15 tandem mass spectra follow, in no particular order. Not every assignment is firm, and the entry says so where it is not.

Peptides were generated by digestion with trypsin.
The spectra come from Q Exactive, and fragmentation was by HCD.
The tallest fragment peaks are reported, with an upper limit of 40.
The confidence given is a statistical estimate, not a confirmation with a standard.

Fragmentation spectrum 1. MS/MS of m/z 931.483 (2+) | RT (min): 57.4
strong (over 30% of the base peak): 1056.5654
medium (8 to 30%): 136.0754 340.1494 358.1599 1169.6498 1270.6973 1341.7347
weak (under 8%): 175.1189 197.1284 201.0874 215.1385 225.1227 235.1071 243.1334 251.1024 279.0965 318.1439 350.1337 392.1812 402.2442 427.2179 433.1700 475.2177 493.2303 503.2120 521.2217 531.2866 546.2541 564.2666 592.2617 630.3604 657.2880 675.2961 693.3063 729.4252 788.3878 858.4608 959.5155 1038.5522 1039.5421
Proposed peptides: {"ELDYATLPTEVVEQVR": "very high"}
Theoretical neutral mass: 1860.9469 Da
Backbone bonds with an ion: 13 of 15
Cleavage: one end was not made by the enzyme
Labelled peaks:
136.0754 → Imm-Y
175.1189 → y1+
215.1385 → a2+
225.1227 → b2-H2O+
235.1071 → internal-YA
243.1334 → b2+
251.1024 → internal-DY-CO
279.0965 → internal-DY
340.1494 → b3-H2O+
350.1337 → internal-DYA
358.1599 → b3+
392.1812 → internal-LDY
402.2442 → y3+
427.2179 → internal-PTEV
493.2303 → a4+
503.2120 → b4-H2O+
521.2217 → b4+
531.2866 → y4+
564.2666 → a5+
592.2617 → b5+
630.3604 → y5+
675.2961 → b6-H2O+
693.3063 → b6+
729.4252 → y6+
788.3878 → b7-H2O+
858.4608 → y7+
959.5155 → y8+
1038.5522 → y9-H2O+
1039.5421 → y9-NH3+
1056.5654 → y9+
1169.6498 → y10+
1270.6973 → y11+
1341.7347 → y12+

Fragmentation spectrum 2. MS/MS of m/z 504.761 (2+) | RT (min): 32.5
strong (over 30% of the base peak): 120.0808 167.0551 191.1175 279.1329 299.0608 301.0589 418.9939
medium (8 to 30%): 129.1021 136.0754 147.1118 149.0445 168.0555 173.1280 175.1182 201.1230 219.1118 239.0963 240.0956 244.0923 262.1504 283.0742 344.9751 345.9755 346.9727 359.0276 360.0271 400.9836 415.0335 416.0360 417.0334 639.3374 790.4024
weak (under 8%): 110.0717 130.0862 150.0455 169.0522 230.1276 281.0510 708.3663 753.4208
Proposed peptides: none found

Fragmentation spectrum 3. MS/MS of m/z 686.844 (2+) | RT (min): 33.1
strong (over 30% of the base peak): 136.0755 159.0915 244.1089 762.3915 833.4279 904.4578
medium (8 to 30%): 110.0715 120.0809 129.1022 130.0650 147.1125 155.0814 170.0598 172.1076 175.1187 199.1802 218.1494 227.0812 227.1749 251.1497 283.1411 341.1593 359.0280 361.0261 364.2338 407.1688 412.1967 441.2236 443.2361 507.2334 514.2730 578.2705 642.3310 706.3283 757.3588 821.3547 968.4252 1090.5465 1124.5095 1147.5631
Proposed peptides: {"AGPGWAAGC[Carbamidomethyl]TGVIR": "high"}
Theoretical neutral mass: 1371.6718 Da
Backbone bonds with an ion: 6 of 13
Labelled peaks:
155.0814 → internal-GP
159.0915 → Imm-W
175.1187 → y1+
244.1089 → internal-GW
283.1411 → b4+
341.1593 → internal-PGW
412.1967 → internal-PGWA
762.3915 → y7+
833.4279 → y8+
904.4578 → y9+
1090.5465 → y10+
1147.5631 → y11+

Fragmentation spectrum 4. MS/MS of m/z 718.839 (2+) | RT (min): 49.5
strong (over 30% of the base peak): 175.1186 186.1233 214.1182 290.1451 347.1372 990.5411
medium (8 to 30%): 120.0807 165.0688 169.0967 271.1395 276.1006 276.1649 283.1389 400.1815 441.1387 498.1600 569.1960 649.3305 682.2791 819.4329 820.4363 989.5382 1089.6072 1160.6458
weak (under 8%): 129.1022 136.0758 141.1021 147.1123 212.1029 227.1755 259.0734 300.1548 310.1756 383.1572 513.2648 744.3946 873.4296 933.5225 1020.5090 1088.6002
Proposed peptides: {"NVGEIIELAGC[Trioxidation]DR": "high"}
Theoretical neutral mass: 1435.6613 Da
Backbone bonds with an ion: 10 of 12
Labelled peaks:
175.1186 → y1+
186.1233 → a2+
214.1182 → b2+
227.1755 → internal-II
271.1395 → b3+
290.1451 → y2+
300.1548 → internal-GEI
383.1572 → b4-NH3+
400.1815 → b4+
441.1387 → y3+
498.1600 → y4+
513.2648 → b5+
569.1960 → y5+
682.2791 → y6+

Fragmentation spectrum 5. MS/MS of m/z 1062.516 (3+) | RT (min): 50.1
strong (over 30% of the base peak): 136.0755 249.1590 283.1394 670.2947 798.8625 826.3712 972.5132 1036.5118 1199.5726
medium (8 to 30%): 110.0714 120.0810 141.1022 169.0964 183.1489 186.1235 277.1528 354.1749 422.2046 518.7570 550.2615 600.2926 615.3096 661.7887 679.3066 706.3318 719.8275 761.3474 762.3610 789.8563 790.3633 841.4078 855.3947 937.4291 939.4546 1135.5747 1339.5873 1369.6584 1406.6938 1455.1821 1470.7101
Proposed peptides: {"LYPANATTNSSHGVSDVTGIYPLFEQM[Oxidation]QK picked at isotope +1": "moderate", "LYPAN[Deamidated]ATTNSSHGVSDVTGIYPLFEQM[Oxidation]QK": "very low", "LYPANATTN[Deamidated]SSHGVSDVTGIYPLFEQM[Oxidation]QK": "very low"}
Labelled peaks under the best match:
110.0714 → Imm-H
120.0810 → Imm-F
136.0755 → Imm-Y
141.1022 → internal-PA-CO
169.0964 → internal-PA
249.1590 → a2+
277.1528 → b2+
283.1394 → internal-PAN
354.1749 → internal-PANA
422.2046 → y3+
518.7570 → y8++
550.2615 → y4+
600.2926 → y9++
615.3096 → y5-CH4SO+
679.3066 → y5+
826.3712 → y6+
939.4546 → y7+
972.5132 → y8-CH4SO+
1036.5118 → y8+
1135.5747 → y9-CH4SO+
1199.5726 → y9+
1369.6584 → y11+
1470.7101 → y12+

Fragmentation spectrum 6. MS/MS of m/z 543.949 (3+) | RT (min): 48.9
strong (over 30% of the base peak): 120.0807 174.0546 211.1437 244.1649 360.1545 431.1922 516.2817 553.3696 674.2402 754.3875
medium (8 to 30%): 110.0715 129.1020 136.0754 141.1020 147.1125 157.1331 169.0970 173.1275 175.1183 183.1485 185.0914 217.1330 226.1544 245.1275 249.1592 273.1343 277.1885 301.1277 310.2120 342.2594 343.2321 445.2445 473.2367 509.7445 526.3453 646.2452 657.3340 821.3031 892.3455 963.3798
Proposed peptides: {"HYEDEFAAIPLVPK picked at isotope +1": "very high"}
Theoretical neutral mass: 1627.8246 Da
Backbone bonds with an ion: 9 of 13
Labelled peaks:
110.0715 → Imm-H
120.0807 → Imm-F
129.1020 → y1-H2O+
136.0754 → Imm-Y
147.1125 → y1+
183.1485 → internal-IP-CO
211.1437 → internal-IP
226.1544 → y2-H2O+
244.1649 → y2+
273.1343 → a2+
277.1885 → y5++
301.1277 → b2+
310.2120 → internal-PLV
343.2321 → y3+
553.3696 → y5+
646.2452 → a5+
674.2402 → b5+
821.3031 → b6+
892.3455 → b7+
963.3798 → b8+

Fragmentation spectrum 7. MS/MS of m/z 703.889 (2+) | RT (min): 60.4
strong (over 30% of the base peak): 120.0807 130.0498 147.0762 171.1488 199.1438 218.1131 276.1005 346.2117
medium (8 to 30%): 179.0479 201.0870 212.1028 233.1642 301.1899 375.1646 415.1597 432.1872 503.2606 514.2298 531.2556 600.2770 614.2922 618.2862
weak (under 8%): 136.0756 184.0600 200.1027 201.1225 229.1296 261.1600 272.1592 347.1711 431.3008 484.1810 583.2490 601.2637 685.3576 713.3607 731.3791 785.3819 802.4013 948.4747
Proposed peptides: {"VVFIPNYGVSLAQ": "moderate"}
Labelled peaks:
120.0807 → Imm-F
130.0498 → y1-NH3+
136.0756 → Imm-Y
147.0762 → y1+
171.1488 → a2+
199.1438 → b2+
200.1027 → y2-H2O+
201.0870 → y2-NH3+
201.1225 → internal-SL
212.1028 → internal-PN
218.1131 → y2+
233.1642 → internal-FI-CO
261.1600 → internal-FI
272.1592 → internal-SLA
346.2117 → b3+
375.1646 → internal-PNY
432.1872 → internal-PNYG
531.2556 → internal-PNYGV
618.2862 → internal-PNYGVS
948.4747 → y9+

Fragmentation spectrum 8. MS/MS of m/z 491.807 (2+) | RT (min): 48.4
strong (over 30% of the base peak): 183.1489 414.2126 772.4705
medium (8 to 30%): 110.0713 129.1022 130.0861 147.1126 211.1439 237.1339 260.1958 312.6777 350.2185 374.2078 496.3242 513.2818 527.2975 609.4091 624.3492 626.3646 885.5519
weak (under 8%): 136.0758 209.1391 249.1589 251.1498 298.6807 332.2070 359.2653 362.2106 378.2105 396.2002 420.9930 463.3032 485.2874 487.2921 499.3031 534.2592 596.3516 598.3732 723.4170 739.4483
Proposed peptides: {"PIYLHVLK": "very high"}
Theoretical neutral mass: 981.6011 Da
Backbone bonds with an ion: 7 of 7
Cleavage: one end was not made by the enzyme
Labelled peaks:
110.0713 → Imm-H
129.1022 → y1-H2O+
130.0861 → y1-NH3+
136.0758 → Imm-Y
147.1126 → y1+
183.1489 → a2+
209.1391 → internal-HV-CO
211.1439 → b2+
237.1339 → internal-HV
251.1498 → internal-LH
260.1958 → y2+
312.6777 → b5++
350.2185 → internal-LHV
359.2653 → y3+
362.2106 → b6++
374.2078 → b3+
414.2126 → internal-YLH
463.3032 → internal-LHVL
487.2921 → b4+
496.3242 → y4+
513.2818 → internal-YLHV
527.2975 → internal-IYLH
596.3516 → a5+
609.4091 → y5+
624.3492 → b5+
723.4170 → b6+
772.4705 → y6+
885.5519 → y7+

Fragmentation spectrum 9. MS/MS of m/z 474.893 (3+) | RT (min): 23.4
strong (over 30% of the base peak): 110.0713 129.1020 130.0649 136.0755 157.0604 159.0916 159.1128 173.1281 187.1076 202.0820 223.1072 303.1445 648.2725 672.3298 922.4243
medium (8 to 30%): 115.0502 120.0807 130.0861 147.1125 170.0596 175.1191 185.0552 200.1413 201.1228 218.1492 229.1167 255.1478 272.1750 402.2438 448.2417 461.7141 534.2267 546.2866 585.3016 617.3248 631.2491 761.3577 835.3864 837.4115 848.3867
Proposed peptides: {"SNWISYSHTEAK": "low", "SNWLSYSHTEAK": "low"}
Labelled peaks under the best match:
110.0713 → Imm-H
129.1020 → y1-H2O+
130.0861 → y1-NH3+
136.0755 → Imm-Y
147.1125 → y1+
159.0916 → Imm-W
185.0552 → b2-NH3+
201.1228 → y2-NH3+
202.0820 → b2+
218.1492 → y2+
448.2417 → y4+
461.7141 → y8++
585.3016 → y5+
672.3298 → y6+
835.3864 → y7+
922.4243 → y8+

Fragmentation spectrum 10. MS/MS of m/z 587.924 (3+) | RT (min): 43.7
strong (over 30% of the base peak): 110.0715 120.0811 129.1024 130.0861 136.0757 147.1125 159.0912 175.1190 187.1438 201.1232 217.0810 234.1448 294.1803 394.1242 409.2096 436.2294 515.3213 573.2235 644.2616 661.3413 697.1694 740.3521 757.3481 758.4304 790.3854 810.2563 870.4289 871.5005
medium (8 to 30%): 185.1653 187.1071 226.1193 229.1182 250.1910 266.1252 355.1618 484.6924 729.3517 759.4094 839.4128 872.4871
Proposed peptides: {"DRGEDALIVYDDLSK + an iron(III) ion in place of three protons (+52.911 Da) (site open)": "low"}
Labelled peaks:
129.1024 → y1-H2O+
130.0861 → y1-NH3+
136.0757 → Imm-Y
147.1125 → y1+
234.1448 → y2+
394.1242 → internal-YDD
644.2616 → y11-NH3++
697.1694 → b6+
740.3521 → y6+
810.2563 → b7+
839.4128 → y7+

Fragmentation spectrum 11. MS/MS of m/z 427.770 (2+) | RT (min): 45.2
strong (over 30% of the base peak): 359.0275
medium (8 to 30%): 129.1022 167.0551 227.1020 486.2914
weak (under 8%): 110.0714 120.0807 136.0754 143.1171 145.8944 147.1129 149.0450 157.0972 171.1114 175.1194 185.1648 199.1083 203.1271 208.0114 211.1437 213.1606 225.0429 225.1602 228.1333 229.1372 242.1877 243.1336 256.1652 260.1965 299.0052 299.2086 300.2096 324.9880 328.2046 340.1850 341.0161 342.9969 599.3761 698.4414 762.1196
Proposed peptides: {"GVVLPELK": "very high"}
Theoretical neutral mass: 853.5273 Da
Backbone bonds with an ion: 5 of 7
Cleavage: one end was not made by the enzyme
Labelled peaks:
129.1022 → a2+
147.1129 → y1+
157.0972 → b2+
242.1877 → y2-H2O+
256.1652 → b3+
260.1965 → y2+
340.1850 → internal-LPE
486.2914 → y4+
599.3761 → y5+
698.4414 → y6+

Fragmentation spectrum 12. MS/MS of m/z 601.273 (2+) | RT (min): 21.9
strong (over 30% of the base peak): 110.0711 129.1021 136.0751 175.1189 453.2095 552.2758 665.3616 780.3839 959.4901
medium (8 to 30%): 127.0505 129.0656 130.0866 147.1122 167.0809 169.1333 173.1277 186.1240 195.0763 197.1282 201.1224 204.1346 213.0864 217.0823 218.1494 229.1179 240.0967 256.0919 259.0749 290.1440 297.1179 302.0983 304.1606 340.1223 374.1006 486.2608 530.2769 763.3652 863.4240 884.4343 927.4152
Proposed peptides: {"GSEM[Oxidation]DLVYDR picked at isotope +1": "high"}
Theoretical neutral mass: 1199.5129 Da
Backbone bonds with an ion: 7 of 9
Labelled peaks:
127.0505 → b2-H2O+
136.0751 → Imm-Y
175.1189 → y1+
201.1224 → internal-DL-CO
217.0823 → internal-SE
229.1179 → internal-DL
256.0919 → b3-H2O+
290.1440 → y2+
453.2095 → y3+
552.2758 → y4+
665.3616 → y5+
763.3652 → y6-NH3+
780.3839 → y6+
863.4240 → y7-CH4SO+
927.4152 → y7+

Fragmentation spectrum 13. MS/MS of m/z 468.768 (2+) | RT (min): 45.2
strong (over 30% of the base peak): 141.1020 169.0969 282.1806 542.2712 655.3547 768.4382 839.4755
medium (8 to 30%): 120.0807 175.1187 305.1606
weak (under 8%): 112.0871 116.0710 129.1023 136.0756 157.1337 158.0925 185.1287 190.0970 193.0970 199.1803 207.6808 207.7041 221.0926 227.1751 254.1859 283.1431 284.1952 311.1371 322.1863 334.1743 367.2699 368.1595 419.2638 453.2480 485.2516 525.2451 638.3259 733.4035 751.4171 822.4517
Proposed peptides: {"PALLGYFR": "very high"}
Theoretical neutral mass: 935.5229 Da
Backbone bonds with an ion: 7 of 7
Labelled peaks:
112.0871 → Imm-R-NH3
120.0807 → Imm-F
136.0756 → Imm-Y
141.1020 → a2+
157.1337 → internal-AL-CO
158.0925 → y1-NH3+
169.0969 → b2+
175.1187 → y1+
185.1287 → internal-AL
193.0970 → internal-GY-CO
199.1803 → internal-LL-CO
221.0926 → internal-GY
227.1751 → internal-LL
254.1859 → a3+
282.1806 → b3+
283.1431 → internal-YF-CO
284.1952 → internal-LLG
305.1606 → y2-NH3+
311.1371 → internal-YF
322.1863 → y2+
334.1743 → internal-LGY
368.1595 → internal-GYF
485.2516 → y3+
525.2451 → y4-NH3+
542.2712 → y4+
638.3259 → y5-NH3+
655.3547 → y5+
751.4171 → y6-NH3+
768.4382 → y6+
822.4517 → y7-NH3+
839.4755 → y7+

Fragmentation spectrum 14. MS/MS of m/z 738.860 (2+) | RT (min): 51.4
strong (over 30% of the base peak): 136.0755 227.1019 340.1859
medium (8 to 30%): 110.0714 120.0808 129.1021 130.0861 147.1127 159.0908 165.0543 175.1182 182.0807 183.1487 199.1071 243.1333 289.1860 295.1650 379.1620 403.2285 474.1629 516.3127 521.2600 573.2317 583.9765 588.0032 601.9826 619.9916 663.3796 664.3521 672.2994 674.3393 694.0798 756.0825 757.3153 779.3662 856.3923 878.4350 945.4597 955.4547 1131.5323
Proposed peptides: {"SPVPDNM[Oxidation]VVPEIY picked at isotope +1": "high"}
Theoretical neutral mass: 1474.7014 Da
Backbone bonds with an ion: 5 of 12
Labelled peaks:
136.0755 → Imm-Y
182.0807 → y1+
295.1650 → y2+
521.2600 → y4+
757.3153 → b7+
856.3923 → b8+
955.4547 → b9+

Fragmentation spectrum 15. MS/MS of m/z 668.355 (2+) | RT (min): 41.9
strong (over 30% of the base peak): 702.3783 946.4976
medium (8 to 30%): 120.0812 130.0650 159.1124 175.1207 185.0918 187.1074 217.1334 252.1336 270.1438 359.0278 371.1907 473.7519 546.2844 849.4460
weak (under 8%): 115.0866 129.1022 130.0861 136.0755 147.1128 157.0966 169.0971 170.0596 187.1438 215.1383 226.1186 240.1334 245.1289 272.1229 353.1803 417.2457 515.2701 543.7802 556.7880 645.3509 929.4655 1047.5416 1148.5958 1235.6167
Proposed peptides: {"VSTTPFGVELER picked at isotope +1": "very high"}
Theoretical neutral mass: 1333.6878 Da
Backbone bonds with an ion: 10 of 11
Labelled peaks:
120.0812 → Imm-F
129.1022 → internal-GV-CO
157.0966 → internal-GV
159.1124 → a2+
169.0971 → b2-H2O+
175.1207 → y1+
187.1074 → b2+
217.1334 → internal-PF-CO
245.1289 → internal-PF
270.1438 → b3-H2O+
371.1907 → b4-H2O+
417.2457 → y3+
473.7519 → y8++
515.2701 → y9-H2O++
546.2844 → y4+
645.3509 → y5+
702.3783 → y6+
849.4460 → y7+
929.4655 → y8-NH3+
946.4976 → y8+
1047.5416 → y9+
1148.5958 → y10+
1235.6167 → y11+